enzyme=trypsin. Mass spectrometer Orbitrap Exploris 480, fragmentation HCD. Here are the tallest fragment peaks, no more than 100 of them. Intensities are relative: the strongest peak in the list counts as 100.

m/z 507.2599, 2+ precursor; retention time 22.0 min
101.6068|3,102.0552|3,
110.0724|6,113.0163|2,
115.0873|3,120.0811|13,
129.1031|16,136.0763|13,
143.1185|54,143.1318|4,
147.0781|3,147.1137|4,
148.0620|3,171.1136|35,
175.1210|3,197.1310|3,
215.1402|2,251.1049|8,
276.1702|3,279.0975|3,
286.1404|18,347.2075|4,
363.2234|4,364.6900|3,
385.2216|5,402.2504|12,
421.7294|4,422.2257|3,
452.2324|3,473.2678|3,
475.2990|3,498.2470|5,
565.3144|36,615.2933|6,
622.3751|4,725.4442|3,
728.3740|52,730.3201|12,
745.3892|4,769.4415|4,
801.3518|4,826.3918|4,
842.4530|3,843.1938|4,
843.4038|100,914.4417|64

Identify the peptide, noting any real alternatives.
VADYYNRL
Est. probability: 99%
Could also be: n/a

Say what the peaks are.
843.4038  y6+
914.4417  y7+
143.1185  a2+
728.3740  y5+
565.3144  y4+
171.1136  b2+
286.1404  b3+
136.0763  immonium Y
402.2504  y3+
251.1049  internal-DY-CO
385.2216  y3-NH3+
498.2470  p-H2O++
279.0975  internal-DY
364.6900  y5++